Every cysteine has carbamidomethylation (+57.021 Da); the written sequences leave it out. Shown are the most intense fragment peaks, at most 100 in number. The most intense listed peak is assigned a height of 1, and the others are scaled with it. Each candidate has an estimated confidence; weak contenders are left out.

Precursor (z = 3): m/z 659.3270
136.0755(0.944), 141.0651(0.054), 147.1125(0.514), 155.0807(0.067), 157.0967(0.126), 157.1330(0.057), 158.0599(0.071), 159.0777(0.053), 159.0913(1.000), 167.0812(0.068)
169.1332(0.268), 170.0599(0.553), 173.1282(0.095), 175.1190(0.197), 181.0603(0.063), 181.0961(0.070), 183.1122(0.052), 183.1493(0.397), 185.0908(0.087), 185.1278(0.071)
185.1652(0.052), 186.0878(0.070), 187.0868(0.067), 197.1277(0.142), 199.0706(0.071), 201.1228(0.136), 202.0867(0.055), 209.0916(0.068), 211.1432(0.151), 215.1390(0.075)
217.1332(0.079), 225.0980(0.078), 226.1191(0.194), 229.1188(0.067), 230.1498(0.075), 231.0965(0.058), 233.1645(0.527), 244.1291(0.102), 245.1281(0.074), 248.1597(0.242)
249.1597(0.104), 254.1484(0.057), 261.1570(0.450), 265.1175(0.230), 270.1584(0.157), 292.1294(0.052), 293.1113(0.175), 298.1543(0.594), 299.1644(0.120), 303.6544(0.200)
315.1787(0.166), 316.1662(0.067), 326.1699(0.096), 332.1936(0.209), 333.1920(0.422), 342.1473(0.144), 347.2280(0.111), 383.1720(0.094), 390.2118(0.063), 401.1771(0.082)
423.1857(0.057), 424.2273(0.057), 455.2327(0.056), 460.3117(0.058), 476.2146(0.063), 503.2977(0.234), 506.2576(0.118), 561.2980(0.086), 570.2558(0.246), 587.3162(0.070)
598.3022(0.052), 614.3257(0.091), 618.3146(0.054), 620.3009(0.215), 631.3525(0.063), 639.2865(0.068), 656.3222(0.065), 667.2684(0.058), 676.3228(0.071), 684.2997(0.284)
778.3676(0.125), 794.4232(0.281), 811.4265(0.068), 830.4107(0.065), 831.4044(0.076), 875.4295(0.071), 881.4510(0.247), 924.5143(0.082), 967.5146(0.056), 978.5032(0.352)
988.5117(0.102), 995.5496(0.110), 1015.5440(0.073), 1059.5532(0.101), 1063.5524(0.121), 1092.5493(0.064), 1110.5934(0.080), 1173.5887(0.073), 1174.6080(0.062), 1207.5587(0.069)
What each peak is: 147.1125 is y1, 333.1920 is y2, 503.2977 is y4, 631.3525 is y5, 794.4232 is y6, 881.4510 is y7, 978.5032 is y8, 1092.5493 is y9, 831.4044 is y14^2+, 315.1787 is b2, 656.3222 is b5, 316.1662 is y2-NH3, 614.3257 is y5-NH3, 298.1543 is b2-NH3, 342.1473 is internal PPM[Oxidation], 455.2327 is internal PPM[Oxidation]I, 476.2146 is internal PSYQ, 570.2558 is internal PPM[Oxidation]ID, 684.2997 is internal PPM[Oxidation]IDN, 136.0755 is immonium Y, 159.0913 is immonium W
Possible sequences:
#1 WKPPM[Oxidation]IDNPSYQGIWK 0.99
PTMs: oxidation on M5
Theoretical neutral mass: 1974.9662 Da
Bond coverage: 10 of 15
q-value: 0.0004
Species: Homo sapiens
Neutral mass: 1974.959 Da

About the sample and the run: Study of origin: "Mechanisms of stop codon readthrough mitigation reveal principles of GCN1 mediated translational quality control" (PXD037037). The study covers Caenorhabditis elegans and Homo sapiens. Proteins were digested with trypsin. Acquired on Q Exactive HF with HCD.